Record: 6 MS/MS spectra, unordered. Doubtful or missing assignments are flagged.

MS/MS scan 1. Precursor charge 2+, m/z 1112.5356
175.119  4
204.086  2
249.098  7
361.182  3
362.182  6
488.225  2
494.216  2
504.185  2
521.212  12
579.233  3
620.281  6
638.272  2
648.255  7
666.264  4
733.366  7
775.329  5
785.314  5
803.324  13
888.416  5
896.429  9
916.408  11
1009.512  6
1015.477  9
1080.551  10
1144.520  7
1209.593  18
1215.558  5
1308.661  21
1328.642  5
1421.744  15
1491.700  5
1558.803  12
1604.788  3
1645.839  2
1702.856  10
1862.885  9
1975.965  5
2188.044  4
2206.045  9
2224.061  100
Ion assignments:
- y1 +R, 175.119
- y3 +GE, 361.182
- y4 +C(cam), 521.212
- y5 +V, 620.281
- y6 +L, 733.366
- y7 +Y, 896.429
- y8 +L, 1009.512
- y9 +A, 1080.551
- y10 +E, 1209.593
- y11 +V, 1308.661
- y12 +L, 1421.744
- y13 +H, 1558.803
- y14 +S, 1645.839
- y15 +G, 1702.856
- y16 +C(cam), 1862.885
- y17 +L, 1975.965
- b2 +(pyro)-QH, 249.098
- b3 +L, 362.182
- b5 +C(cam)G, 579.233
- b6 +S, 666.264
- b7 +H, 803.324
- b8 +L, 916.408
- b9 +V, 1015.477
- b10 +E, 1144.520
- b11 +A, 1215.558
- b12 +L, 1328.642
- b13 +Y, 1491.700
- b14 +L, 1604.788
- y4-NH3, 504.185
- b6-H2O, 648.255
- b7-H2O, 785.314
- a6, 638.272
- a7, 775.329
- a8, 888.416
- prec, 2224.061
Candidate: (pyro)-QHLC(cam)GSHLVEALYLVC(cam)GER (99%)
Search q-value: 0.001
Taxon: Mus musculus

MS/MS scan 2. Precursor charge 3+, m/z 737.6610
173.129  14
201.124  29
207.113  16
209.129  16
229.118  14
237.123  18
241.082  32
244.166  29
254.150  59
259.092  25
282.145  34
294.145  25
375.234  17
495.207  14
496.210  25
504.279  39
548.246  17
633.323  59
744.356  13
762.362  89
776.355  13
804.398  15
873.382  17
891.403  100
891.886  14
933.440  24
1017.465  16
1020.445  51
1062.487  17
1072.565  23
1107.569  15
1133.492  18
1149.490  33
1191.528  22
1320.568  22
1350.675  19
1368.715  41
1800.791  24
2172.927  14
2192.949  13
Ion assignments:
- y2 +PK, 244.166
- y7, 804.398
- y8 +E, 933.440
- b3-NH3, 282.145
Candidate: QGLLEM(ox)MEQDSENKAC(cam)SPK (30%) or QGLLEMM(ox)EQDSENKAC(cam)SPK (30%) or another sequence or form (40%)

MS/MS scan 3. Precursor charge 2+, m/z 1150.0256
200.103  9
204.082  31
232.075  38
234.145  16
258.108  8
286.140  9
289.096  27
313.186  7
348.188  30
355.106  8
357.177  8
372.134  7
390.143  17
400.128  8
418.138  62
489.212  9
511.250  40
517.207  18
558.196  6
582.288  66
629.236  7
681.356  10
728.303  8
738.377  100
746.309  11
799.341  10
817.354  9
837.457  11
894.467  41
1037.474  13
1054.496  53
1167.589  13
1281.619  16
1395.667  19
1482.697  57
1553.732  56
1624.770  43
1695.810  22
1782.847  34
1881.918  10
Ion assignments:
- y2 +SK, 234.145
- y3 +N, 348.188
- y4 +Y, 511.250
- y5 +A, 582.288
- y6 +V, 681.356
- y7 +G, 738.377
- y9 +GV, 894.467
- y10 +C(cam), 1054.496
- y11 +I, 1167.589
- y12 +N, 1281.619
- y13 +N, 1395.667
- y14 +S, 1482.697
- y15 +A, 1553.732
- y16 +A, 1624.770
- y17 +A, 1695.810
- y18 +S, 1782.847
- y19 +V, 1881.918
- b2 +C(cam)A, 232.075
- b3 +G, 289.096
- b4 +E, 418.138
- b5 +V, 517.207
- b8 +SAA, 746.309
- b9 +A, 817.354
- y10-NH3, 1037.474
- b4-H2O, 400.128
- b8-H2O, 728.303
- b9-H2O, 799.341
- a2, 204.082
- a4, 390.143
- a5, 489.212
- internal AGE, 258.108
- internal GEV, 286.140
- internal GVGV, 313.186
- internal AGEV, 357.177
Candidate: C(cam)AGEVSAAASNNIC(cam)GVGVAYNSK (99%)
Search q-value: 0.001
Taxon: Mus musculus

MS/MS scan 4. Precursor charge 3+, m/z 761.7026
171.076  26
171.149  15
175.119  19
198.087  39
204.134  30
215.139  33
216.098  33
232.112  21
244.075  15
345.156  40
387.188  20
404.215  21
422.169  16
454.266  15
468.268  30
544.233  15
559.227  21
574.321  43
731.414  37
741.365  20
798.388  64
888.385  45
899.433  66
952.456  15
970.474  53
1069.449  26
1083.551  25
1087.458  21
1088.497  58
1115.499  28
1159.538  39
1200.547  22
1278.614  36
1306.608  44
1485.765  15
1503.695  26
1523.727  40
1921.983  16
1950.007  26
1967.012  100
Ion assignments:
- y1 +R, 175.119
- y4 +GHV, 468.268
- y7 +GTD, 741.365
- y8 +G, 798.388
- y9 +T, 899.433
- y10 +A, 970.474
- y11 +L, 1083.551
- b9, 1087.458
- b9++, 544.233
- b10 +L, 1200.547
- y10-H2O, 952.456
- b9-H2O, 1069.449
- a2, 171.149
- internal TGG-H2O, 198.087
- internal TGG, 216.098
Candidate: VVC(cam)FNHDNTLLATGGTDGHVR (90%)
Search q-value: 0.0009
Taxon: Mus musculus

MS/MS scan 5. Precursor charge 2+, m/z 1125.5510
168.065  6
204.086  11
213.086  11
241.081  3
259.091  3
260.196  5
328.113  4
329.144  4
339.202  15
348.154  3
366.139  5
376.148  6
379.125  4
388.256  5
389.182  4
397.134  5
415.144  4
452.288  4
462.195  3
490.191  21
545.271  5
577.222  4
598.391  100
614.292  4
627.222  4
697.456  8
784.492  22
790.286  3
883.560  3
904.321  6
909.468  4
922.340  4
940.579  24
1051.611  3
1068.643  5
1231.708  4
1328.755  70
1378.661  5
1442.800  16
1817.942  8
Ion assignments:
- y2 +LK, 260.196
- y3 +Q, 388.256
- y5 +PL, 598.391
- y6 +V, 697.456
- y7 +S, 784.492
- y8 +V, 883.560
- y9 +G, 940.579
- y10 +Q, 1068.643
- y11 +Y, 1231.708
- y12 +P, 1328.755
- y13 +N, 1442.800
- y16 +PDY, 1817.942
- y16++, 909.468
- b2 +EE, 259.091
- b8, 922.340
- y10-NH3, 1051.611
- b2-H2O, 241.081
- b3-H2O, 328.113
- b4-H2O, 415.144
- b6-H2O, 627.222
- b7-H2O, 790.286
- b8-H2O, 904.321
- internal PD, 213.086
- internal PLQ, 339.202
- internal PDY, 376.148
- internal PYQ, 389.182
- internal PLQL, 452.288
- internal PDYN, 490.191
- internal PYQGV, 545.271
Candidate: EESSPDYNPYQGVSVPLQLK (99%)
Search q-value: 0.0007
Taxon: Mus musculus

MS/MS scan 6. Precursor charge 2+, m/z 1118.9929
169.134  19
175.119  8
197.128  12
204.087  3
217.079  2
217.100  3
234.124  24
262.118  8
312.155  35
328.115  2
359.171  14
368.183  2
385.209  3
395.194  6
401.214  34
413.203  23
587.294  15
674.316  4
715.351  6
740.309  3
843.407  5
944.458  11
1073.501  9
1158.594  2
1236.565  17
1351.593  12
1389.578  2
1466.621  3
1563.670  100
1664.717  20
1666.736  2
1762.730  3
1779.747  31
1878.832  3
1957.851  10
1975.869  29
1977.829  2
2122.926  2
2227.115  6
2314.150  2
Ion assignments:
- y1 +R, 175.119
- y3 +PE, 401.214
- y4 +W, 587.294
- y5 +Q, 715.351
- y6 +Q, 843.407
- y7 +T, 944.458
- y8 +E, 1073.501
- y9 +Y, 1236.565
- y10 +D, 1351.593
- y11 +D, 1466.621
- y12 +P, 1563.670
- y13 +T, 1664.717
- y14 +D, 1779.747
- y16 +PV, 1975.869
- y17 +F, 2122.926
- b2 +NF, 262.118
- b3 +P, 359.171
- b6 +VDT, 674.316
- y14-NH3, 1762.730
- y16-H2O, 1957.851
- a2, 234.124
- internal PV-CO, 169.134
- internal PV, 197.128
- internal PVD, 312.155
- internal PDD, 328.115
- internal PVDT, 413.203
Candidate: NFPVDTPDDYETQQWPER (99%)
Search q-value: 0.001
Taxon: Mus musculus

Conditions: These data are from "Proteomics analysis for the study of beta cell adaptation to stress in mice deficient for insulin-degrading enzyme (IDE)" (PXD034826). The sample was taken from Mus musculus. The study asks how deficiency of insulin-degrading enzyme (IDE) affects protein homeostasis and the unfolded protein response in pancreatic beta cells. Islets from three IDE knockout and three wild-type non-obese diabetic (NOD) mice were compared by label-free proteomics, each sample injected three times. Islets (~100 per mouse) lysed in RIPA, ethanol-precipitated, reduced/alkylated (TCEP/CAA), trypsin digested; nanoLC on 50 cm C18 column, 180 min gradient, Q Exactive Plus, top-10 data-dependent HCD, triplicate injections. Proteolytic enzyme: trypsin. The peak lists were processed by MaxQuant, which moves fragments of known charge to their 1+ m/z.